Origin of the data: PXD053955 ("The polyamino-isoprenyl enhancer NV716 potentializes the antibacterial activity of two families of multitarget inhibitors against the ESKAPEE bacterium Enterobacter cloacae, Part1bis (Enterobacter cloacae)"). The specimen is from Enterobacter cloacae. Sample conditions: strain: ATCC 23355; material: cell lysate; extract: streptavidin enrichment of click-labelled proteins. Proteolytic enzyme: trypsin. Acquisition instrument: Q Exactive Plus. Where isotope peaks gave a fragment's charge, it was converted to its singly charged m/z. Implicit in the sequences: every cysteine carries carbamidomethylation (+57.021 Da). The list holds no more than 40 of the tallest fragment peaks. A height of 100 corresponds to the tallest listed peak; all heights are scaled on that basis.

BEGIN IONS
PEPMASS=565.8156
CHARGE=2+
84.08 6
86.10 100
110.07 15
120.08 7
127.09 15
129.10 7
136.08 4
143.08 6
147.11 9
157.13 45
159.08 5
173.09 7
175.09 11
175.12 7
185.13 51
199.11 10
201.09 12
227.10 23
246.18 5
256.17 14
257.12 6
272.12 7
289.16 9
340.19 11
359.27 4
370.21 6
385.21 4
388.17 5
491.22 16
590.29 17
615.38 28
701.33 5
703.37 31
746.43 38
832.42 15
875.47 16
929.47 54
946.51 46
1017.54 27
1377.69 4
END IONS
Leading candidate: IAAEMGAQIVK, near certain, 99%
Chemical formula: C49H87N13O15S; Matched intensity: 71%; Bond coverage: 8 of 10; Measured neutral mass: 1129.617 Da; Order not fixed by the main ion series: G6-Q8
Fragment matches: 147.11 (y1) | 246.18 (y2) | 359.27 (y3) | 615.38 (y6) | 746.43 (y7) | 875.47 (y8) | 946.51 (y9) | 1017.54 (y10) | 185.13 (b2) | 256.17 (b3) | 385.21 (b4) | 129.10 (y1-H2O) | 929.47 (y9-NH3) | 157.13 (a2) | 143.08 (int AA) | 173.09 (int AE-CO) | 201.09 (int AE) | 257.12 (int GAQ) | 272.12 (int AAE) | 370.21 (int GAQI) | 388.17 (int MGAQ) | 84.08 (imm K-NH3) | 86.10 (imm L/I)